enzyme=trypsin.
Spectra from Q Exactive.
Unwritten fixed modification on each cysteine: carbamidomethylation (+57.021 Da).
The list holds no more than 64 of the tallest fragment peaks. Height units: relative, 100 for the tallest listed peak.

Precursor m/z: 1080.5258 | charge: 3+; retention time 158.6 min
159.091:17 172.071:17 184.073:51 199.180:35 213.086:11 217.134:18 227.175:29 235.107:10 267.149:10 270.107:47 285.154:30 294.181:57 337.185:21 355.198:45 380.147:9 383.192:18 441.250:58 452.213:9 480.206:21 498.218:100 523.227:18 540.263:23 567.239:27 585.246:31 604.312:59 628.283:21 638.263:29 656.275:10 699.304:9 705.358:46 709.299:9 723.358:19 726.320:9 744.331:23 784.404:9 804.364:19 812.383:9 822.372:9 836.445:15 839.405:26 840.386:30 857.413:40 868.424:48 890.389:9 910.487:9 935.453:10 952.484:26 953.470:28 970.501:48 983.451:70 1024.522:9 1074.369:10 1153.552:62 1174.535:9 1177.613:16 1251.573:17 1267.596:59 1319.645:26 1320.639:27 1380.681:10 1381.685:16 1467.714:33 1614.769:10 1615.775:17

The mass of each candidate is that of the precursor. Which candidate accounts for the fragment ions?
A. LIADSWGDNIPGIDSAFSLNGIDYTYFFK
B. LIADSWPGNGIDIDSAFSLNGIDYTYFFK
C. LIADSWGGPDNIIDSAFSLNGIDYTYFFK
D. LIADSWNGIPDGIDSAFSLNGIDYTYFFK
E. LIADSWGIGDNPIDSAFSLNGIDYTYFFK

Answer D: LIADSWNGIPDGIDSAFSLNGIDYTYFFK. How many b and y ions does each candidate match? 12 for A, 12 for B, 12 for C, 14 for D and 12 for E.

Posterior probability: 99%
Annotated peaks:
| m/z | ion |
|---|---|
| 498.218 | internal PDGID |
| 983.451 | y7+ |
| 1153.552 | y9+ |
| 604.312 | y4+ |
| 1267.596 | y10+ |
| 441.250 | y3+ |
| 294.181 | y2+ |
| 868.424 | y6+ |
| 970.501 | b9+ |
| 270.107 | internal PDG |
| 705.358 | y5+ |
| 857.413 | b8+ |
| 199.180 | a2+ |
| 1467.714 | b14+ |
| 585.246 | internal PDGIDS |
| 840.386 | b8-NH3+ |
| 285.154 | internal NGI |
| 227.175 | b2+ |
| 953.470 | b9-NH3+ |
| 952.484 | b9-H2O+ |
| 839.405 | b8-H2O+ |
| 540.263 | y8-NH3++ |
| 383.192 | internal GIPD |
| 1615.775 | y13+ 13C |
| 172.071 | internal NG |
| 159.091 | immonium W |
| 1381.685 | y11+ 13C |
| 213.086 | internal PD |
| 1380.681 | y11+ |
| 235.107 | internal FS |
| 1614.769 | y13+ |
| 380.147 | internal DYT |